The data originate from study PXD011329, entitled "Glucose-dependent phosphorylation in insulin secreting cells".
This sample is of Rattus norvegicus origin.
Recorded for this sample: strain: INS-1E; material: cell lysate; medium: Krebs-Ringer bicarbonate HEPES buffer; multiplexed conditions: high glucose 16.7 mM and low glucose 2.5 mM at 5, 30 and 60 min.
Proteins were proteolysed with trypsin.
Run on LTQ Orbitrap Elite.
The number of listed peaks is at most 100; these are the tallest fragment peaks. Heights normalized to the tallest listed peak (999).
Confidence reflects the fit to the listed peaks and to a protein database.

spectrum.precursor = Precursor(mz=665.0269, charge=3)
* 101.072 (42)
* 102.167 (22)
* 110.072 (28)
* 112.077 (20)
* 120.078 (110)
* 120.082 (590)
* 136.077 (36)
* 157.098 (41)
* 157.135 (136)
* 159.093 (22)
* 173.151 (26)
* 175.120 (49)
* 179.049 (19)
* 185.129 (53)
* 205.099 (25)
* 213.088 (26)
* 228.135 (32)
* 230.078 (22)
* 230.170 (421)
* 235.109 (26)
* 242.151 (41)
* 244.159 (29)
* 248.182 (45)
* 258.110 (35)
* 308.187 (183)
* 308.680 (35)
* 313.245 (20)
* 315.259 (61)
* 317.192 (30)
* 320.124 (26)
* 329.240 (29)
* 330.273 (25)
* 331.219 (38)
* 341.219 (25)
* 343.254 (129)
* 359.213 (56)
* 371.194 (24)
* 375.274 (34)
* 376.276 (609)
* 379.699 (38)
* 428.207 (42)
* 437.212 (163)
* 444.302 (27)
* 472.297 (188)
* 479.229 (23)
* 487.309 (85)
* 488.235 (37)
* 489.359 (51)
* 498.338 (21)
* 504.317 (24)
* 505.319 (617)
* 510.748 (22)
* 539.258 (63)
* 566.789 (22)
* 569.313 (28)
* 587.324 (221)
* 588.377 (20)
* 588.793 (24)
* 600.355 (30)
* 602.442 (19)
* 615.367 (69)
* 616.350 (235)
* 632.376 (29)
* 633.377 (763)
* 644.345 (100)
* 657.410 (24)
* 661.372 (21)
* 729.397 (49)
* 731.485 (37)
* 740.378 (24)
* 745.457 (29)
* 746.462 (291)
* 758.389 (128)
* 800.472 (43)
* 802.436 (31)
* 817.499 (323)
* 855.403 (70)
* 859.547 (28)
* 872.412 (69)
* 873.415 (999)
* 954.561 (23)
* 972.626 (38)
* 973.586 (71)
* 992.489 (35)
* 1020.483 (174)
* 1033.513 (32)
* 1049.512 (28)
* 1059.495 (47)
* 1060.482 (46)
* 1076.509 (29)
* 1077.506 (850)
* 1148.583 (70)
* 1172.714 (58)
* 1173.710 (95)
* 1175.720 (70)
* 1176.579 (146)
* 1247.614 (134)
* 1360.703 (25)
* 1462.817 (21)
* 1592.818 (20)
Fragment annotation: b6 873.415 | b8 1077.506 | y3 633.377 | y2 505.319 | y1 376.276 | immonium F 120.082 | cleaved tag 230.170 | y5 817.499 | y4 746.462 | y3-NH3 616.350 | b3 587.324 | b2 472.297 | y3-H2O^2 308.187 | b7 1020.483 | b9 1176.579 | internal-AI-CO 157.135 | b10 1247.614 | b1 343.254 | b5 758.389 | b4 644.345 | y2-H2O 487.309 | y7 973.586 | a9 1148.583 | b6-H2O 855.403 | y3-H2O 615.367 | a1 315.259 | internal-AI 185.129 | b8-H2O 1059.495 | b8-NH3 1060.482 | y5-NH3 800.472 | immonium Q 101.072 | internal-GV 157.098 | internal-IQ 242.151 | a7 992.489 | y3-NH3^2 308.680 | internal-QE 258.110 | internal-GVA 228.135 | y3^2 317.192 | y2-H2O^2 244.159 | b3-H2O 569.313 | a8 1049.512 | a2 444.302 | internal-DFG 320.124 | internal-FG 205.099 | internal-GVAI 341.219 | b11 1360.703 | b5-H2O 740.378 | internal-IQE 371.194 | internal-ND 230.078
Match: [+229.1629]-IEDGNDFGVAIQEK[+229.1629], probability 99%
Share of listed intensity explained: 81%
Neutral mass: 1992.059 Da